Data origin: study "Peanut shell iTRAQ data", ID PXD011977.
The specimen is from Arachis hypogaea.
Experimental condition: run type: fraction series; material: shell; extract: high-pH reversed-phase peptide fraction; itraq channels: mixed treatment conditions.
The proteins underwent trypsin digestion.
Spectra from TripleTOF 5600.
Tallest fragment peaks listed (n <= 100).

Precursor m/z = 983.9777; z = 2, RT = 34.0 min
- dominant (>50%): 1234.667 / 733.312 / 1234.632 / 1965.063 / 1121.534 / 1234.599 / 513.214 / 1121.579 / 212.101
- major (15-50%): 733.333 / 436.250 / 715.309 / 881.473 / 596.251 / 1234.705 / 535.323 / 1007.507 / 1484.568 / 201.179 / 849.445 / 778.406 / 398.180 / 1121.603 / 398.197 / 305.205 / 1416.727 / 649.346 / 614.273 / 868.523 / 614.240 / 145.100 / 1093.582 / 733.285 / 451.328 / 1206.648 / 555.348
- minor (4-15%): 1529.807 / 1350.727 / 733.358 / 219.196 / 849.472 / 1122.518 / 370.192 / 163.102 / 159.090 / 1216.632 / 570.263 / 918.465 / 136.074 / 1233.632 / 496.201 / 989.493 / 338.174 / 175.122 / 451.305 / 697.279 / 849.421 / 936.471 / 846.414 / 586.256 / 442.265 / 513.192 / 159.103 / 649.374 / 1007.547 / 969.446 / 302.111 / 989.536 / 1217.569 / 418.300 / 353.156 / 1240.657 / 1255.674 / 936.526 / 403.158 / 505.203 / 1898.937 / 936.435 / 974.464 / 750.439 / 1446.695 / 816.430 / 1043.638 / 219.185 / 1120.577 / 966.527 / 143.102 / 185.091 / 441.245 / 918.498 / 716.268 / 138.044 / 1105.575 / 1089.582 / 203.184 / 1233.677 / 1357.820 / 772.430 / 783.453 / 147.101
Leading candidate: (+304.21)-MVNEASANIPNWDTT (very high)
Mods: an iTRAQ 8-plex tag on the N-terminus | Molecular formula: C77[13C]7H131N22[15N]O29S | Error: -0.0 ppm
Assigned peaks:
159.090	imm W
398.180	int. PNW
403.158	int. WDT
436.250	b1
535.323	b2
649.374	b3
715.309	y6-H2O
733.312	y6
778.406	b4
849.445	b5
918.465	b6-H2O
936.471	b6
989.493	b7-H2O
1007.507	b7
1121.534	b8
1206.648	a9
1216.632	b9-H2O
1234.632	b9